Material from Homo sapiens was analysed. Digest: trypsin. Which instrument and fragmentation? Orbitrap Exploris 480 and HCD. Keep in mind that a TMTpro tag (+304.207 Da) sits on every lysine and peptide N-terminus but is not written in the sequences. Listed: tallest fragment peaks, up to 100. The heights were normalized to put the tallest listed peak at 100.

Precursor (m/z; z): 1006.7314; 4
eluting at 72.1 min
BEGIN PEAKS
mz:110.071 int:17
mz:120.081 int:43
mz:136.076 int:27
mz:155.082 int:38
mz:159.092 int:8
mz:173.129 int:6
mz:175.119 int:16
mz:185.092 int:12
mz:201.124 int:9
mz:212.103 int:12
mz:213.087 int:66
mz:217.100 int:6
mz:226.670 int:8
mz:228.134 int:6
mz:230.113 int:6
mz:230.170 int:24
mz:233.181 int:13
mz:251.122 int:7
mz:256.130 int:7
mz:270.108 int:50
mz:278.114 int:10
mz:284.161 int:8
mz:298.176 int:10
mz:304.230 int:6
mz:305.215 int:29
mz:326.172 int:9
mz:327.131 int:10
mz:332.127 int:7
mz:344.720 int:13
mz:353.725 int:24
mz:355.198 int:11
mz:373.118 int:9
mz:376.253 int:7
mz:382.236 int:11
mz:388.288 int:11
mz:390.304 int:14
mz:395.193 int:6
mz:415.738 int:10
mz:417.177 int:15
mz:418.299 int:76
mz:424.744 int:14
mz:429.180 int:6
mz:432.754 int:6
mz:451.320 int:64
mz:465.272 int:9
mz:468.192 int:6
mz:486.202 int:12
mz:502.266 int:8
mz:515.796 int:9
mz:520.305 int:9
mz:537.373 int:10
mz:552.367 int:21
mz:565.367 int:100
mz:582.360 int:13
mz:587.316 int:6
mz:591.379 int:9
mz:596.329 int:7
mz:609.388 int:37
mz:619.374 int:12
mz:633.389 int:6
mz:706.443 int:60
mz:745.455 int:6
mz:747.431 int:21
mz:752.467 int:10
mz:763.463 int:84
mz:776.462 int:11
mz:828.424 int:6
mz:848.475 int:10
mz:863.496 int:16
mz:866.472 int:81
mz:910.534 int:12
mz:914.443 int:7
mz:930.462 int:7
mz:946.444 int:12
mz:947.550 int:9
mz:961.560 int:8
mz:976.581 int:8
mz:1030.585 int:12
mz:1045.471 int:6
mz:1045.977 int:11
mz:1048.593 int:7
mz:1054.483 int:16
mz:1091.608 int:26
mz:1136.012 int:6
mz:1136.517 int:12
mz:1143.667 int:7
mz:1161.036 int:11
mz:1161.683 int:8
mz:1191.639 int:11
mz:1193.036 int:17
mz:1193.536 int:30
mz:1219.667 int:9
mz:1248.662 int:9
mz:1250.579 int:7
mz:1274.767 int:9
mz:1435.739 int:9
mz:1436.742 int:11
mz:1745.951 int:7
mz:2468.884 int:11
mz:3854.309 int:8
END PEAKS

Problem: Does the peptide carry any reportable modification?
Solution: Reportable modification: yes; oxidation on M11.

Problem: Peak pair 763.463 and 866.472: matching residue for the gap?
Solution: With a residue mass of 103.009, cysteine (C) matches the gap of 103.009.

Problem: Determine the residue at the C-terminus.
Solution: Lysine, written K.

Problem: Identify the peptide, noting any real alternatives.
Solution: LFPNSLDQTDM(ox)HGDSEYNIMFGPDICGPGTK
Posterior probability: 99%

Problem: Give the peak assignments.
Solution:
110.071,Imm-H
120.081,Imm-F
136.076,Imm-Y
155.082,int(GP)
173.129,int(SL-CO)
185.092,int(PD-CO)
201.124,int(SL)
212.103,int(PN)
213.087,int(PD)
217.100,int(IC)
228.134,int(NI)
230.113,int(QT)
256.130,int(PGT)
270.108,int(GPD)
278.114,int(YN)
305.215,cleaved tag
326.172,int(PDI)
332.127,int(DIC)
344.720,y4-H2O 2+
353.725,y4 2+
382.236,y5 2+
390.304,a1
417.177,int(FGPD)
418.299,b1
429.180,int(PDIC)
451.320,y1
486.202,int(PDICG)
537.373,a2
552.367,y2
565.367,b2
587.316,y9-H2O 2+
591.379,y3-H2O
609.388,y3
706.443,y4
745.455,y5-H2O
763.463,y5
776.462,b4
863.496,b5
866.472,y6
946.444,b14 2+
976.581,b6
1045.471,b16-H2O 2+
1045.977,b16-NH3 2+
1054.483,b16 2+
1091.608,b7
1136.012,b17 2+
1136.517,b17 2+ 13C
1191.639,y9
1193.036,b18 2+
1193.536,b18 2+ 13C
1219.667,b8
1248.662,y10
1435.739,b10
1436.742,b10 13C

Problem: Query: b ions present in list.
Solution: b1, b2, b4, b5, b6, b7, b8, b10, b14, b16, b17 and b18.

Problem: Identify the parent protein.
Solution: Calreticulin (CALR, P27797), residues 112 to 142.

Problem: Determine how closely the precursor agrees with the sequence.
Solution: From the calculated m/z, 1006.7319, an error of -0.5 ppm follows.